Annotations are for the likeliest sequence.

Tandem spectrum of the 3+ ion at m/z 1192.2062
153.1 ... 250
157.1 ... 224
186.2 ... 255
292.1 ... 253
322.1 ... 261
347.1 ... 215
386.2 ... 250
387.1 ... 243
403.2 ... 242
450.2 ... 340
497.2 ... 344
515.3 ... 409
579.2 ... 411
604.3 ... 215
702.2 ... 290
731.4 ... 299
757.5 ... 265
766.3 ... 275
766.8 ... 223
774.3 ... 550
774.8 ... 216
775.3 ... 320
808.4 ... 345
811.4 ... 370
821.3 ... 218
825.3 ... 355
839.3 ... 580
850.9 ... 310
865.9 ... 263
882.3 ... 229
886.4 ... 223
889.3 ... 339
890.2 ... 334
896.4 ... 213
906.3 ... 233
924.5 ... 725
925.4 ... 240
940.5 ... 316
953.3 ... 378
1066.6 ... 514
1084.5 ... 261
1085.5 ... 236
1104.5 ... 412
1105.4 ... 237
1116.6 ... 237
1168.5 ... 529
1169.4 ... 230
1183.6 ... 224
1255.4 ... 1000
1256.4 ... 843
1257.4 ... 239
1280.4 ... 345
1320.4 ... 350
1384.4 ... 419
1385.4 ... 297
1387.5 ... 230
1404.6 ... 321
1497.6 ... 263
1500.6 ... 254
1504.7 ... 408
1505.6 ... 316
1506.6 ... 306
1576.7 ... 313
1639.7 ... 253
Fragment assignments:
322.1,y2+ +M[Oxidation]R
450.2,y3+ +Q
579.2,y4+ +E
953.3,y7+ +DC[Carbamidomethyl]V
1168.5,y9+ +SQ
1255.4,y10+ +S
1384.4,y11+ +E
1497.6,y12+ +L
1639.7,y14+ +AA
825.3,b8+
924.5,b9+ +V
1084.5,b10+ +C[Carbamidomethyl]
702.2,b13++ +TFA
766.3,b14++ +Q
157.1,y1-H2O+
821.3,y6-NH3+
808.4,b8-NH3+
906.3,b9-H2O+
896.4,a9+
925.4,b9+ iso1
1169.4,y9+ iso1
1256.4,y10+ iso1
1385.4,y11+ iso1
Top candidate: IQGHSTSNVC[Carbamidomethyl]TFAQYGAIAALESSQDC[Carbamidomethyl]VEQM[Oxidation]R
ID confidence: strong
Molecular formula: C147H232N44O54S3; Share of listed intensity explained: 41%; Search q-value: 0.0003; Protein's organism: Trichodesmium erythraeum; Stretches of unproven order: I1-N8, T11-A13, Y15-I18, S24-Q25, D26-V28, M31-R32

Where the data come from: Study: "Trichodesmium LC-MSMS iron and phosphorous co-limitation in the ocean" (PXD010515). Sample from Trichodesmium erythraeum IMS101. Recorded for this sample: strain: IMS101. Digestion enzyme: trypsin. Tandem mass spectra were obtained on Orbitrap Fusion. Fragment m/z values are accurate only to about 0.5.